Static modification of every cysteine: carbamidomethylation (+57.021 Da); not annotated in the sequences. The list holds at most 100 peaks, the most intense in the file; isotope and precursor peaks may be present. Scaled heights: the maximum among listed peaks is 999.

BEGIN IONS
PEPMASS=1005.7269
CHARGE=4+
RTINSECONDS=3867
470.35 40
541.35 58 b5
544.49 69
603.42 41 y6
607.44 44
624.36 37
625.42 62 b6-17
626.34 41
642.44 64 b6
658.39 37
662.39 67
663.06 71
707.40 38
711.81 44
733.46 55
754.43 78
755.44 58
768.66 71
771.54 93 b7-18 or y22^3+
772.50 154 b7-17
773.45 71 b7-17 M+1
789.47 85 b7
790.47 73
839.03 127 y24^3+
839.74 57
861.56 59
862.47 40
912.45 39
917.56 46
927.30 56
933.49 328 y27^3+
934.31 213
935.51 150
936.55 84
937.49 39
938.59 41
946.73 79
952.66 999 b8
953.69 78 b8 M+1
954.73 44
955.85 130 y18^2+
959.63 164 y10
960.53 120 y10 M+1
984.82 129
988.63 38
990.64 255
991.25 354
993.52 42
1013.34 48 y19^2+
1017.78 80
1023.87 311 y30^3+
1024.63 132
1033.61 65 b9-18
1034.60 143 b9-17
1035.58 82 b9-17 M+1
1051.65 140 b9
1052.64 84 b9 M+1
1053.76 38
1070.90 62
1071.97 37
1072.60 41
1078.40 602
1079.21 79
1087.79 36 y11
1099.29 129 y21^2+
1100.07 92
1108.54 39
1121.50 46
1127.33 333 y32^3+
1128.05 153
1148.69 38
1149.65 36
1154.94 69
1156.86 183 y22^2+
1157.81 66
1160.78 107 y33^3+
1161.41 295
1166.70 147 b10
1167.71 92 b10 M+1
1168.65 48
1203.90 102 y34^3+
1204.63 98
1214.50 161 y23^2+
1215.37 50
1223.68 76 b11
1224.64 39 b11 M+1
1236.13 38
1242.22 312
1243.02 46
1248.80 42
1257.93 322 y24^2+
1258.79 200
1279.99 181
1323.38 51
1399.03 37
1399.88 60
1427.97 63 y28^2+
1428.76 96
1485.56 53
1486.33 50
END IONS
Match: ALLNETFYVDGPGESDDGDDSTWLVHVKPGSDATAVNK
Probability: 0.99
Mods: none
Elemental formula: C175H263N45O64
Monoisotopic mass: 4018.8708 Da
Precursor mass error: +1.9 ppm
Explained intensity: 47%
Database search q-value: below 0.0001
Protein: Efflux ABC transporter, permease protein (L860_05990, A0A9X5LTI3)
Organism: Cutibacterium granulosum
Observed mass: 4018.878 Da
Order not fixed by the main ion series: A1-N4, P12-E14, G18-D19, S21-V27, P29-D32, A33-K38

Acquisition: The analysed material came from Cutibacterium granulosum DSM 20700. Cleavage enzyme: trypsin. The measurements used Orbitrap Fusion Lumos as the mass spectrometer and CID for fragmentation. MS2 resolution: low (0.5 m/z tolerance).